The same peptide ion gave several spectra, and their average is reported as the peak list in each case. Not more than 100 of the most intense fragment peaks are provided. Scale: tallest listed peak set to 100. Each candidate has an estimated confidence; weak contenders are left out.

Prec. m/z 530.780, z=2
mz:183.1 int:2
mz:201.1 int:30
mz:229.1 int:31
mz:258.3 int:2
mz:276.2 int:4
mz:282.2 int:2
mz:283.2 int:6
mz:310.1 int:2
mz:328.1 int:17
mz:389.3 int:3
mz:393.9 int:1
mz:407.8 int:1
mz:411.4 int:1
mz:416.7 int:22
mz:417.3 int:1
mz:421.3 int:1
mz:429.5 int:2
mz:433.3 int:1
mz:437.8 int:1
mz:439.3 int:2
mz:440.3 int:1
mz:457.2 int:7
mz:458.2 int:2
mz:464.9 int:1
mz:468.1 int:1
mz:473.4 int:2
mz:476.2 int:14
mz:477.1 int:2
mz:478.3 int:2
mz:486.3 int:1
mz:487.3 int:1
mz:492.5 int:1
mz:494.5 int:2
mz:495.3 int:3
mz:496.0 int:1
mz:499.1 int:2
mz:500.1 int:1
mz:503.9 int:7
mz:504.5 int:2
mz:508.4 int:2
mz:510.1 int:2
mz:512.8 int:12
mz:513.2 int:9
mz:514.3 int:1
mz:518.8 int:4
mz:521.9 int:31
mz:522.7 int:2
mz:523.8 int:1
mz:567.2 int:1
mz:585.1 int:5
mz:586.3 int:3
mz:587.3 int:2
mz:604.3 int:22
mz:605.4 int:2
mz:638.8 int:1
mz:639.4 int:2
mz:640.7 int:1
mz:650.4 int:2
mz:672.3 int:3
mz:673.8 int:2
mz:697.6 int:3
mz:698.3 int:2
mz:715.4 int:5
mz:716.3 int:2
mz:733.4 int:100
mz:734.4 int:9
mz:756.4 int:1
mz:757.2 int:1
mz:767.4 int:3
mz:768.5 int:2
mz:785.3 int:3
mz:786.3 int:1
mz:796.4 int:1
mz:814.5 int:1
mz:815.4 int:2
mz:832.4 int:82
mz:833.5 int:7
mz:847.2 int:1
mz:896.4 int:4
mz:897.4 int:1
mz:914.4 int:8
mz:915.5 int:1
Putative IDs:
- DLVEQSIEK (99%)
PTMs: none | Formula: C45H77N11O18 | Monoisotopic mass: 1059.5448 Da | Intensity explained: 77% | Cleavages seen: 8 of 8
Annotation: 201.1 = a2, 229.1 = b2, 276.2 = y2, 310.1 = b3-H2O, 328.1 = b3, 389.3 = y3, 416.7 = y7++, 457.2 = b4, 473.4 = y8++, 476.2 = y4, 477.1 = y4 13C, 521.9 = precursor-H2O++, 604.3 = y5, 605.4 = y5 13C, 672.3 = b6, 715.4 = y6-H2O, 733.4 = y6, 734.4 = y6 13C, 767.4 = b7-H2O, 768.5 = b7-H2O 13C, 785.3 = b7, 786.3 = b7 13C, 832.4 = y7, 833.5 = y7 13C, 896.4 = b8-H2O, 914.4 = b8, 915.5 = b8 13C

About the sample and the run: Organism: Schizosaccharomyces pombe. Ions fragmented via CID. Fragments were measured at unit resolution, so match them within 0.5 m/z.